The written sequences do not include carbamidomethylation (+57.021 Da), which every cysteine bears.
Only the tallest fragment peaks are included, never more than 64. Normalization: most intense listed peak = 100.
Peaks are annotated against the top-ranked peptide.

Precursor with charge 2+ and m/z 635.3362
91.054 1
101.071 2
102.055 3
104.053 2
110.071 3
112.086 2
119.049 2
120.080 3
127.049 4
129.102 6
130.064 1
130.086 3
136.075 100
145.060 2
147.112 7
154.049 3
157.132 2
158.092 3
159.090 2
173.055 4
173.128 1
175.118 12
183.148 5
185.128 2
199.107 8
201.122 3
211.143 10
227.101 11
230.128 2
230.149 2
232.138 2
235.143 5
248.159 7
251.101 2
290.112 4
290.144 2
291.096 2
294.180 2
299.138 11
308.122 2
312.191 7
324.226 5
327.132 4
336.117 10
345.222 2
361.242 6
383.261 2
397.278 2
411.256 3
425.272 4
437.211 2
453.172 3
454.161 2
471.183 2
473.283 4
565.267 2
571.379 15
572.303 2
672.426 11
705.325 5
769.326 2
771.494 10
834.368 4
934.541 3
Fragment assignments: y1-18 129.102, y1-17 130.086, imm(Y) 136.075, a2 145.060, y1 147.112, b2 173.055, int VT-28 173.128, int PL-28 183.148, int TP 199.107, int VT 201.122, int PL 211.143, y2-18 230.149, y2 248.159, int TPL-18 294.180, int YY-28 299.138, a3 308.122, int TPL 312.191, int PLI 324.226, int YY 327.132, b3 336.117, y3 361.242, int VTPL 411.256, int TPLI 425.272, y5 571.379, y6 672.426, y7 771.494
Best match: GDYYVTPLITK
Estimated confidence: confident, 99%
Other possibilities: none close
Modifications: none | Elemental formula: C60H92N12O18 | Precursor mass error: -5.8 ppm | Explained intensity: 69% | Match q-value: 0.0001 | Protein: Response regulator, LuxR family (NITMOv2_4038, A0A0K2GIJ7) | Organism: Nitrospira moscoviensis | Neutral mass: 1268.658 Da | Residues whose order the peaks leave open: G1-D2, P7-L8

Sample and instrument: Species: Nitrospira moscoviensis. Recorded for this sample: run type: fraction series; strain: M-1; genome: NZ_CP011801.1; material: cells; medium: NOB mineral salts medium with nitrite; setting: membrane bioreactor, steady state; extract: soluble protein fraction, high pH reversed-phase fractionated; fraction: high pH fraction 4. Cleaved with trypsin. MS instrument: Q Exactive.